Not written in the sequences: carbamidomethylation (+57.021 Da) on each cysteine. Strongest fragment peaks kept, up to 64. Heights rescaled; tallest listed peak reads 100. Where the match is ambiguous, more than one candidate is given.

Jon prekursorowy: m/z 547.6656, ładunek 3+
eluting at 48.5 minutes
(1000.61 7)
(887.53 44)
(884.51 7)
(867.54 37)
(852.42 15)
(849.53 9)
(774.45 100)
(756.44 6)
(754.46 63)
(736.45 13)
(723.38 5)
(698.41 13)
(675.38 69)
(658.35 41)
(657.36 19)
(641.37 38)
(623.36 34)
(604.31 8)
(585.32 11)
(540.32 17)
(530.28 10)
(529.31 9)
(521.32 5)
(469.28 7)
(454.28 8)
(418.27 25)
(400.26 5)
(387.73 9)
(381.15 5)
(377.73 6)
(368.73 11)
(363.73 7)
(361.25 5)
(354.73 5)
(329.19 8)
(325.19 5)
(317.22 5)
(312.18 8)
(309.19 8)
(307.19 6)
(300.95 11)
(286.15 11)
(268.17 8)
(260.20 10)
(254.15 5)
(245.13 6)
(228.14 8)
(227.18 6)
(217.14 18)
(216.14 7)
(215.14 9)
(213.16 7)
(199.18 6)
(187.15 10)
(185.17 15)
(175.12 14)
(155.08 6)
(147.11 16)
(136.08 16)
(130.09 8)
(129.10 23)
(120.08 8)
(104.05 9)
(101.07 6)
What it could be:
1) SKGPVATLLVQEGTLK, probability 0.99
PTMs: none; Elemental formula: C73H129N19O23; Calculated mass: 1639.9509 Da; Matched intensity: 79%; Backbone bonds with an ion: 11 of 15; From protein: Translation initiation factor IF-2 (infB, A0AAW9JZQ6); Organism: Carnobacterium maltaromaticum; Observed mass: 1639.975 Da; Residues whose order the peaks leave open: S1-K2, G3-V5, Q11-E12
Ion assignments: 101.07: Q immonium, 129.10: y1-H2O, 130.09: y1-NH3, 147.11: y1, 155.08: int. GP, 185.17: int. LV-CO, 187.15: int. TL-CO, 199.18: int. LL-CO, 213.16: int. LV, 215.14: int. TL, 216.14: b2, 227.18: int. LL, 228.14: int. VQ, 254.15: int. GPV, 260.20: y2, 268.17: int. PVA, 312.18: b7-H2O++, 325.19: int. GPVA, 329.19: y6-H2O++, 361.25: y3, 368.73: b8-H2O++, 377.73: b8++, 387.73: y7++, 400.26: y4-H2O, 418.27: y4, 469.28: b5, 529.31: y5-H2O, 530.28: y5-NH3, 540.32: b6, 623.36: b7-H2O, 641.37: b7, 657.36: y6-H2O, 658.35: y6-NH3, 675.38: y6, 736.45: b8-H2O, 754.46: b8, 756.44: y7-H2O, 774.45: y7, 849.53: b9-H2O, 867.54: b9, 887.53: y8, 1000.61: y9
Further peaks fit a co-eluting peptide: M[+15.9949]NNMSYSVLMHGLK/3 at m/z 547.60, with 317.22: y3, 454.28: y4, 585.32: y5, 698.41: y6, 884.51: y8

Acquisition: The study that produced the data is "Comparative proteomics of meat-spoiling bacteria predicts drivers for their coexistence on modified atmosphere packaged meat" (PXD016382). The sample: material: bacterial cells; medium: meat simulation medium; time: exponential growth phase. Protein digestion was performed with trypsin. These are HCD spectra acquired on Q Exactive HF-X.